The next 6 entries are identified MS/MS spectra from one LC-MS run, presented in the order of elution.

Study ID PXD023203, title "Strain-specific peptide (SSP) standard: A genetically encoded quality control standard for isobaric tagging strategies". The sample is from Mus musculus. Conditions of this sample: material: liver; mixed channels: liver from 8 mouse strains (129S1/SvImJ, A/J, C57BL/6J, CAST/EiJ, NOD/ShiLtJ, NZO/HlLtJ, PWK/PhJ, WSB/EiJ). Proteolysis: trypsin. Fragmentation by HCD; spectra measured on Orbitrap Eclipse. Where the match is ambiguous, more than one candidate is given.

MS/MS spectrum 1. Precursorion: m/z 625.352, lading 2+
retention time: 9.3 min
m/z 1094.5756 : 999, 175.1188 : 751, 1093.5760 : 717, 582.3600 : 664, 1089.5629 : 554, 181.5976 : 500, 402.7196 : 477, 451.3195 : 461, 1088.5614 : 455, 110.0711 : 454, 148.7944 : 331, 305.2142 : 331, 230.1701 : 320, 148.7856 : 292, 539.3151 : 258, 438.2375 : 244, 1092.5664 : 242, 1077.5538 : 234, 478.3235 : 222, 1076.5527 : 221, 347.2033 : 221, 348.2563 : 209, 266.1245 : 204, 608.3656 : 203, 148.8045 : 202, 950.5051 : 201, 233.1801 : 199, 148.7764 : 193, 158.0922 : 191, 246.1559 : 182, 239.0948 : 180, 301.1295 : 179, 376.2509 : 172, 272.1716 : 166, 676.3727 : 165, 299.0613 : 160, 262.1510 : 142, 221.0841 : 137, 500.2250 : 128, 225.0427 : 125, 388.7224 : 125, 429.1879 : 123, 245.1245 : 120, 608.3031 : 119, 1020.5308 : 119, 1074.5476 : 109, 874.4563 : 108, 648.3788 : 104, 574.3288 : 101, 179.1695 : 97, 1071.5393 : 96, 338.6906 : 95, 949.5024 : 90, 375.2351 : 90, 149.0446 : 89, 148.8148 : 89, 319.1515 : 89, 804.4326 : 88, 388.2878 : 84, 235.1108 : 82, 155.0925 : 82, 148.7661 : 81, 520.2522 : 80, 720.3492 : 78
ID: (tmtpro)-AYHQALSR (secure)
PTMs: a TMTpro tag on the N-terminus
Share of listed intensity explained: 29%
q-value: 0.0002
Protein: Perilipin-2 (Plin2, P43883)
Protein positions: 229-236
Order not fixed by the main ion series: none
Matched peaks:
m/z 1094.5756 : 999 n/a, 175.1188 : 751 y1, 1093.5760 : 717 n/a, 582.3600 : 664 n/a, 1089.5629 : 554 n/a, 181.5976 : 500 n/a, 402.7196 : 477 b4++, 451.3195 : 461 n/a, 1088.5614 : 455 n/a, 110.0711 : 454 imm(H), 148.7944 : 331 n/a, 305.2142 : 331 whole tag, 230.1701 : 320 n/a, 148.7856 : 292 n/a, 539.3151 : 258 b2, 438.2375 : 244 b5++, 1092.5664 : 242 n/a, 1077.5538 : 234 n/a, 478.3235 : 222 n/a, 1076.5527 : 221 n/a, 347.2033 : 221 n/a, 348.2563 : 209 a1, 266.1245 : 204 n/a, 608.3656 : 203 n/a, 148.8045 : 202 n/a, 950.5051 : 201 n/a, 233.1801 : 199 n/a, 148.7764 : 193 n/a, 158.0922 : 191 y1-NH3, 246.1559 : 182 n/a, 239.0948 : 180 n/a, 301.1295 : 179 n/a, 376.2509 : 172 b1, 272.1716 : 166 n/a, 676.3727 : 165 b3, 299.0613 : 160 n/a, 262.1510 : 142 y2, 221.0841 : 137 n/a, 500.2250 : 128 YHQA internal, 225.0427 : 125 n/a, 388.7224 : 125 n/a, 429.1879 : 123 YHQ internal, 245.1245 : 120 y2-NH3, 608.3031 : 119 n/a, 1020.5308 : 119 n/a, 1074.5476 : 109 n/a, 874.4563 : 108 y7, 648.3788 : 104 a3, 574.3288 : 101 y5, 179.1695 : 97 n/a, 1071.5393 : 96 n/a, 338.6906 : 95 n/a, 949.5024 : 90 n/a, 375.2351 : 90 y3, 149.0446 : 89 n/a, 148.8148 : 89 n/a, 319.1515 : 89 n/a, 804.4326 : 88 b4, 388.2878 : 84 n/a, 235.1108 : 82 n/a, 155.0925 : 82 n/a, 148.7661 : 81 n/a, 520.2522 : 80 n/a, 720.3492 : 78 n/a

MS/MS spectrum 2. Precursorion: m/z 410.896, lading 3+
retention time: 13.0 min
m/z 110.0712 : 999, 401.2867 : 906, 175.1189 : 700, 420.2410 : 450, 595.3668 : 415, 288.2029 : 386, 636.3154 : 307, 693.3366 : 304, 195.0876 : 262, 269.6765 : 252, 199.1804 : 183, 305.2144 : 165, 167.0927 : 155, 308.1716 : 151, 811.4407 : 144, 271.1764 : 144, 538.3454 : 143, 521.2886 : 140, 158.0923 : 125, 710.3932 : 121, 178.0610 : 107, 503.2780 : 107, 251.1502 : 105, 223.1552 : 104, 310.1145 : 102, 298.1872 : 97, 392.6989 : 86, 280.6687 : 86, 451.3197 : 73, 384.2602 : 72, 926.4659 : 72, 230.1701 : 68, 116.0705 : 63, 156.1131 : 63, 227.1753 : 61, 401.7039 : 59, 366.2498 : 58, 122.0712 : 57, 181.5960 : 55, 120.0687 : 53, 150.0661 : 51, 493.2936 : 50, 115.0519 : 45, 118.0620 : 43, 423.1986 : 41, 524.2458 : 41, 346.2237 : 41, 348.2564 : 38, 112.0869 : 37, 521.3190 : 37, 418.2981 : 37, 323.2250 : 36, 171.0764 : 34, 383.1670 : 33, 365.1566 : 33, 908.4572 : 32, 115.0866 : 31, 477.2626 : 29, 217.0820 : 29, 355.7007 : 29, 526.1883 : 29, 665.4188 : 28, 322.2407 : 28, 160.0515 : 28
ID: (tmtpro)-DTDGHLIR (secure)
PTMs: a TMTpro tag on the N-terminus
Share of listed intensity explained: 83%
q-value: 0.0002
Protein: Na(+)/H(+) exchange regulatory cofactor NHE-RF3 (Pdzk1, Q9JIL4)
Protein positions: 29-36
Order not fixed by the main ion series: none
Matched peaks:
m/z 110.0712 : 999 imm(H), 401.2867 : 906 y3, 175.1189 : 700 y1, 420.2410 : 450 b1, 595.3668 : 415 y5, 288.2029 : 386 y2, 636.3154 : 307 b3, 693.3366 : 304 b4, 195.0876 : 262 GH internal, 269.6765 : 252 y4++, 199.1804 : 183 LI-CO internal, 305.2144 : 165 whole tag, 167.0927 : 155 GH-CO internal, 308.1716 : 151 GHL internal, 811.4407 : 144 y7, 271.1764 : 144 y2-NH3, 538.3454 : 143 y4, 521.2886 : 140 b2, 158.0923 : 125 y1-NH3, 710.3932 : 121 y6, 178.0610 : 107 n/a, 503.2780 : 107 b2-H2O, 251.1502 : 105 HL internal, 223.1552 : 104 HL-CO internal, 310.1145 : 102 DGH internal, 298.1872 : 97 y5++, 392.6989 : 86 n/a, 280.6687 : 86 n/a, 451.3197 : 73 n/a, 384.2602 : 72 y3-NH3, 926.4659 : 72 n/a, 230.1701 : 68 n/a, 116.0705 : 63 n/a, 156.1131 : 63 n/a, 227.1753 : 61 LI internal, 401.7039 : 59 n/a, 366.2498 : 58 n/a, 122.0712 : 57 n/a, 181.5960 : 55 n/a, 120.0687 : 53 n/a, 150.0661 : 51 n/a, 493.2936 : 50 a2, 115.0519 : 45 n/a, 118.0620 : 43 n/a, 423.1986 : 41 DGHL internal, 524.2458 : 41 n/a, 346.2237 : 41 n/a, 348.2564 : 38 n/a, 112.0869 : 37 imm(R-NH3), 521.3190 : 37 y4-NH3, 418.2981 : 37 n/a, 323.2250 : 36 n/a, 171.0764 : 34 n/a, 383.1670 : 33 n/a, 365.1566 : 33 n/a, 908.4572 : 32 n/a, 115.0866 : 31 n/a, 477.2626 : 29 n/a, 217.0820 : 29 TD internal, 355.7007 : 29 y6++, 526.1883 : 29 n/a, 665.4188 : 28 n/a, 322.2407 : 28 n/a, 160.0515 : 28 n/a

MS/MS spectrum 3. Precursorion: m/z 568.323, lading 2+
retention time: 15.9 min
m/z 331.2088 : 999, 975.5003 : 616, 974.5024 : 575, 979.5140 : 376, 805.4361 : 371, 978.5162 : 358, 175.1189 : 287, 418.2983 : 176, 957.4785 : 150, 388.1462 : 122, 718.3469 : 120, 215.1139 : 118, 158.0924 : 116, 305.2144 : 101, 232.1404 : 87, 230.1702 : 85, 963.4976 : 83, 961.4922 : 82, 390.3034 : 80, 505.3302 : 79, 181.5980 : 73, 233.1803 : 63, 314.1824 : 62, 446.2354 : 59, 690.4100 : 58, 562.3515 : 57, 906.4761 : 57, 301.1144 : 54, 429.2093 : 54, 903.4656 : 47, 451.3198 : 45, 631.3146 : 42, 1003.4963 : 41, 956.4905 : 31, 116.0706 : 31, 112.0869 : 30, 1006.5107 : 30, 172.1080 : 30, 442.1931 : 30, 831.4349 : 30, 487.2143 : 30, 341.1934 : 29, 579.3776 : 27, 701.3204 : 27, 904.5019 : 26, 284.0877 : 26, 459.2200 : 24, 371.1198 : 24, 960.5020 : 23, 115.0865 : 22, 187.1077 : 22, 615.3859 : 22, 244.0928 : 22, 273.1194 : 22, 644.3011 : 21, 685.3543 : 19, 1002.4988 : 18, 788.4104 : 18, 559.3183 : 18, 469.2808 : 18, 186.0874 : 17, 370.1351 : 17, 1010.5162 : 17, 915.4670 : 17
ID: (tmtpro)-LSGQDVGR (secure)
PTMs: a TMTpro tag on the N-terminus
Share of listed intensity explained: 50%
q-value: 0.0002
Protein: 2-oxoadipate dehydrogenase complex component E1 (Dhtkd1, A2ATU0)
Protein positions: 592-599
Order not fixed by the main ion series: none
Matched peaks:
m/z 331.2088 : 999 y3, 975.5003 : 616 n/a, 974.5024 : 575 n/a, 979.5140 : 376 n/a, 805.4361 : 371 b5, 978.5162 : 358 n/a, 175.1189 : 287 y1, 418.2983 : 176 b1, 957.4785 : 150 n/a, 388.1462 : 122 SGQD internal, 718.3469 : 120 y7, 215.1139 : 118 y2-NH3, 158.0924 : 116 y1-NH3, 305.2144 : 101 whole tag, 232.1404 : 87 y2, 230.1702 : 85 n/a, 963.4976 : 83 n/a, 961.4922 : 82 n/a, 390.3034 : 80 a1, 505.3302 : 79 b2, 181.5980 : 73 n/a, 233.1803 : 63 n/a, 314.1824 : 62 y3-NH3, 446.2354 : 59 y4, 690.4100 : 58 b4, 562.3515 : 57 b3, 906.4761 : 57 n/a, 301.1144 : 54 GQD internal, 429.2093 : 54 y4-NH3, 903.4656 : 47 n/a, 451.3198 : 45 n/a, 631.3146 : 42 y6, 1003.4963 : 41 n/a, 956.4905 : 31 n/a, 116.0706 : 31 n/a, 112.0869 : 30 imm(R-NH3), 1006.5107 : 30 n/a, 172.1080 : 30 n/a, 442.1931 : 30 n/a, 831.4349 : 30 n/a, 487.2143 : 30 n/a, 341.1934 : 29 n/a, 579.3776 : 27 n/a, 701.3204 : 27 y7-NH3, 904.5019 : 26 b6, 284.0877 : 26 n/a, 459.2200 : 24 n/a, 371.1198 : 24 n/a, 960.5020 : 23 n/a, 115.0865 : 22 n/a, 187.1077 : 22 n/a, 615.3859 : 22 n/a, 244.0928 : 22 QD internal, 273.1194 : 22 SGQ internal, 644.3011 : 21 n/a, 685.3543 : 19 n/a, 1002.4988 : 18 n/a, 788.4104 : 18 b5-NH3, 559.3183 : 18 precursor-H2O++, 469.2808 : 18 n/a, 186.0874 : 17 GQ internal, 370.1351 : 17 n/a, 1010.5162 : 17 n/a, 915.4670 : 17 n/a

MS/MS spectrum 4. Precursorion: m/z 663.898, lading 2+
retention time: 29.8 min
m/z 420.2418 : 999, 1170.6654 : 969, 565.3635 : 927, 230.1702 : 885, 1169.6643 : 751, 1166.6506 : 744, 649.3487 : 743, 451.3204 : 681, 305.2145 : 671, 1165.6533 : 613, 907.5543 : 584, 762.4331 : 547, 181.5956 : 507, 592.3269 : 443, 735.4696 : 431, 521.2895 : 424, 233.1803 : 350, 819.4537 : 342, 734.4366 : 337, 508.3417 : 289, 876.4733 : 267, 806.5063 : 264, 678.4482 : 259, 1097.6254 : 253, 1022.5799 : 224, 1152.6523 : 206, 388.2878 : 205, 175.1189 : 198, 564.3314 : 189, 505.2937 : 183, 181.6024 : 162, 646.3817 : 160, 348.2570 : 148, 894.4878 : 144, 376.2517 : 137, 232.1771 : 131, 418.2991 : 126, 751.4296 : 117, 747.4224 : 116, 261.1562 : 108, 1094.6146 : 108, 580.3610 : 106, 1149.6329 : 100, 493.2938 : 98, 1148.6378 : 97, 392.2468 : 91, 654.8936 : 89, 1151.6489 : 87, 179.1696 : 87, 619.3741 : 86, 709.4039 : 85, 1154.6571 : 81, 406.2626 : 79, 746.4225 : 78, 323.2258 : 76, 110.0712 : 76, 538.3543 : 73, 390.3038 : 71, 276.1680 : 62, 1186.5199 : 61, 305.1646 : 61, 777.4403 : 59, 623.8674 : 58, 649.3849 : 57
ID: (tmtpro)-DTAGLGGK(tmtpro) (secure)
PTMs: a TMTpro tag on the N-terminus and a TMTpro tag on K8
Share of listed intensity explained: 49%
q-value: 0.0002
Protein: von Willebrand factor A domain-containing protein 8 (Vwa8, Q8CC88)
Protein positions: 1577-1584
Order not fixed by the main ion series: none
Matched peaks:
m/z 420.2418 : 999 b1, 1170.6654 : 969 n/a, 565.3635 : 927 y3, 230.1702 : 885 n/a, 1169.6643 : 751 n/a, 1166.6506 : 744 n/a, 649.3487 : 743 b4, 451.3204 : 681 y1, 305.2145 : 671 whole tag, 1165.6533 : 613 n/a, 907.5543 : 584 y7, 762.4331 : 547 b5, 181.5956 : 507 n/a, 592.3269 : 443 b3, 735.4696 : 431 y5, 521.2895 : 424 b2, 233.1803 : 350 n/a, 819.4537 : 342 b6, 734.4366 : 337 a5, 508.3417 : 289 y2, 876.4733 : 267 b7, 806.5063 : 264 y6, 678.4482 : 259 y4, 1097.6254 : 253 n/a, 1022.5799 : 224 n/a, 1152.6523 : 206 n/a, 388.2878 : 205 n/a, 175.1189 : 198 n/a, 564.3314 : 189 a3, 505.2937 : 183 n/a, 181.6024 : 162 n/a, 646.3817 : 160 n/a, 348.2570 : 148 n/a, 894.4878 : 144 n/a, 376.2517 : 137 n/a, 232.1771 : 131 n/a, 418.2991 : 126 n/a, 751.4296 : 117 n/a, 747.4224 : 116 n/a, 261.1562 : 108 n/a, 1094.6146 : 108 n/a, 580.3610 : 106 n/a, 1149.6329 : 100 n/a, 493.2938 : 98 a2, 1148.6378 : 97 n/a, 392.2468 : 91 a1, 654.8936 : 89 precursor-H2O++, 1151.6489 : 87 n/a, 179.1696 : 87 n/a, 619.3741 : 86 n/a, 709.4039 : 85 n/a, 1154.6571 : 81 n/a, 406.2626 : 79 n/a, 746.4225 : 78 n/a, 323.2258 : 76 n/a, 110.0712 : 76 n/a, 538.3543 : 73 n/a, 390.3038 : 71 n/a, 276.1680 : 62 n/a, 1186.5199 : 61 n/a, 305.1646 : 61 n/a, 777.4403 : 59 n/a, 623.8674 : 58 n/a, 649.3849 : 57 n/a

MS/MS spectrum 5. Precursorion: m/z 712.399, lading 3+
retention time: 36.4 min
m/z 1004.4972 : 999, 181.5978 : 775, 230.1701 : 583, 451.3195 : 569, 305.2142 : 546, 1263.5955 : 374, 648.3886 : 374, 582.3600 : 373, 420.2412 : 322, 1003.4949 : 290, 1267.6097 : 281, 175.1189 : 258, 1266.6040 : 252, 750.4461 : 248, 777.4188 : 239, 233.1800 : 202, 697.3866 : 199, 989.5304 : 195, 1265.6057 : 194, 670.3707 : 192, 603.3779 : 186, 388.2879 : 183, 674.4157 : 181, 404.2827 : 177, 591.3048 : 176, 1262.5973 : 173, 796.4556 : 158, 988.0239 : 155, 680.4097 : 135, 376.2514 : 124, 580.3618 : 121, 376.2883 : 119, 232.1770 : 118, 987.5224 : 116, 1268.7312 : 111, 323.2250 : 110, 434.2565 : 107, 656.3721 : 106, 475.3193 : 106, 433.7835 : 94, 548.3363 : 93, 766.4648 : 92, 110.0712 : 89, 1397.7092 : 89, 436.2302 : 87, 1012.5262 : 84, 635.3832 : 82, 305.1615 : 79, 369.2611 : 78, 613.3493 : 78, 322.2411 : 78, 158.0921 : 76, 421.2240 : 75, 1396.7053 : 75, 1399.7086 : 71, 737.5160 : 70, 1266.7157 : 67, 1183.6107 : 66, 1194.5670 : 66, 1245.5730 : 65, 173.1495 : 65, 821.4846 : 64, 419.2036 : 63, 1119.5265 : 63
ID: (tmtpro)-K(tmtpro)EQESEVDMK(tmtpro) (secure)
PTMs: a TMTpro tag on the N-terminus, a TMTpro tag on K1 and a TMTpro tag on K10
Share of listed intensity explained: 22%
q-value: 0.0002
Protein: NADH dehydrogenase [ubiquinone] iron-sulfur protein 8, mitochondrial (Ndufs8, Q8K3J1)
Protein positions: 42-51
Order not fixed by the main ion series: Q3-E4, S5-E6
Matched peaks:
m/z 1004.4972 : 999 n/a, 181.5978 : 775 n/a, 230.1701 : 583 n/a, 451.3195 : 569 y1, 305.2142 : 546 whole tag, 1263.5955 : 374 n/a, 648.3886 : 374 n/a, 582.3600 : 373 y2, 420.2412 : 322 n/a, 1003.4949 : 290 n/a, 1267.6097 : 281 n/a, 175.1189 : 258 n/a, 1266.6040 : 252 n/a, 750.4461 : 248 n/a, 777.4188 : 239 b8++, 233.1800 : 202 n/a, 697.3866 : 199 y3, 989.5304 : 195 n/a, 1265.6057 : 194 n/a, 670.3707 : 192 b6++, 603.3779 : 186 n/a, 388.2879 : 183 n/a, 674.4157 : 181 n/a, 404.2827 : 177 n/a, 591.3048 : 176 n/a, 1262.5973 : 173 n/a, 796.4556 : 158 y4, 988.0239 : 155 n/a, 680.4097 : 135 n/a, 376.2514 : 124 n/a, 580.3618 : 121 n/a, 376.2883 : 119 n/a, 232.1770 : 118 n/a, 987.5224 : 116 n/a, 1268.7312 : 111 n/a, 323.2250 : 110 n/a, 434.2565 : 107 n/a, 656.3721 : 106 n/a, 475.3193 : 106 n/a, 433.7835 : 94 b2++, 548.3363 : 93 n/a, 766.4648 : 92 n/a, 110.0712 : 89 n/a, 1397.7092 : 89 n/a, 436.2302 : 87 n/a, 1012.5262 : 84 y6, 635.3832 : 82 n/a, 305.1615 : 79 n/a, 369.2611 : 78 b1++, 613.3493 : 78 n/a, 322.2411 : 78 n/a, 158.0921 : 76 n/a, 421.2240 : 75 n/a, 1396.7053 : 75 n/a, 1399.7086 : 71 n/a, 737.5160 : 70 b1, 1266.7157 : 67 n/a, 1183.6107 : 66 n/a, 1194.5670 : 66 n/a, 1245.5730 : 65 n/a, 173.1495 : 65 n/a, 821.4846 : 64 n/a, 419.2036 : 63 n/a, 1119.5265 : 63 n/a

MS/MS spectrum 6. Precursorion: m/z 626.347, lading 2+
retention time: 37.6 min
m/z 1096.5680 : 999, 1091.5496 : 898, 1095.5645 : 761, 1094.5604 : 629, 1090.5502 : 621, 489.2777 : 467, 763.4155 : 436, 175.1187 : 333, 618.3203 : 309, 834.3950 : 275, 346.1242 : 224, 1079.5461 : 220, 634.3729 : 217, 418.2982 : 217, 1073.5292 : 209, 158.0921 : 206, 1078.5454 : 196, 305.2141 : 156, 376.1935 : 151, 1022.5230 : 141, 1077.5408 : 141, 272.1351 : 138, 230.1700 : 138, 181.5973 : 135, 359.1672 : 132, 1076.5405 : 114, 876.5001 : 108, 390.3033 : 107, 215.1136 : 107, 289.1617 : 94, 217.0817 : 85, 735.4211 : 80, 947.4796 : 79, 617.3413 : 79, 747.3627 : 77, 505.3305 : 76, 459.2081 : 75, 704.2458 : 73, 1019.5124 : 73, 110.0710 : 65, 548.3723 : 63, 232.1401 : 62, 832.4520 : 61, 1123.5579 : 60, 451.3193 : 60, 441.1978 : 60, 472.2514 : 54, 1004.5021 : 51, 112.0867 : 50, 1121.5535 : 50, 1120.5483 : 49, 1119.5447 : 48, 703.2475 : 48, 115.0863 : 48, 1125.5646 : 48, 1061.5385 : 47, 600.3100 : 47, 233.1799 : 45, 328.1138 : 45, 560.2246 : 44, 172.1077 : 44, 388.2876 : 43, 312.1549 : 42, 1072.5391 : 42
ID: (tmtpro)-LSEELSGGR (secure)
PTMs: a TMTpro tag on the N-terminus
Share of listed intensity explained: 40%
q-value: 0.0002
Protein: Actin-related protein 3 (Actr3, Q99JY9)
Protein positions: 349-357
Order not fixed by the main ion series: none
Matched peaks:
m/z 1096.5680 : 999 n/a, 1091.5496 : 898 n/a, 1095.5645 : 761 n/a, 1094.5604 : 629 n/a, 1090.5502 : 621 n/a, 489.2777 : 467 y5, 763.4155 : 436 b4, 175.1187 : 333 y1, 618.3203 : 309 y6, 834.3950 : 275 y8, 346.1242 : 224 SEE internal, 1079.5461 : 220 n/a, 634.3729 : 217 b3, 418.2982 : 217 b1, 1073.5292 : 209 n/a, 158.0921 : 206 y1-NH3, 1078.5454 : 196 n/a, 305.2141 : 156 whole tag, 376.1935 : 151 y4, 1022.5230 : 141 n/a, 1077.5408 : 141 n/a, 272.1351 : 138 y3-NH3, 230.1700 : 138 n/a, 181.5973 : 135 n/a, 359.1672 : 132 y4-NH3, 1076.5405 : 114 n/a, 876.5001 : 108 b5, 390.3033 : 107 a1, 215.1136 : 107 y2-NH3, 289.1617 : 94 y3, 217.0817 : 85 n/a, 735.4211 : 80 a4, 947.4796 : 79 n/a, 617.3413 : 79 precursor-H2O++, 747.3627 : 77 y7, 505.3305 : 76 b2, 459.2081 : 75 SEEL internal, 704.2458 : 73 n/a, 1019.5124 : 73 n/a, 110.0710 : 65 n/a, 548.3723 : 63 n/a, 232.1401 : 62 y2, 832.4520 : 61 n/a, 1123.5579 : 60 n/a, 451.3193 : 60 n/a, 441.1978 : 60 n/a, 472.2514 : 54 y5-NH3, 1004.5021 : 51 n/a, 112.0867 : 50 imm(R-NH3), 1121.5535 : 50 n/a, 1120.5483 : 49 n/a, 1119.5447 : 48 n/a, 703.2475 : 48 n/a, 115.0863 : 48 n/a, 1125.5646 : 48 n/a, 1061.5385 : 47 n/a, 600.3100 : 47 y6-H2O, 233.1799 : 45 n/a, 328.1138 : 45 SEE-H2O internal, 560.2246 : 44 n/a, 172.1077 : 44 n/a, 388.2876 : 43 n/a, 312.1549 : 42 n/a, 1072.5391 : 42 n/a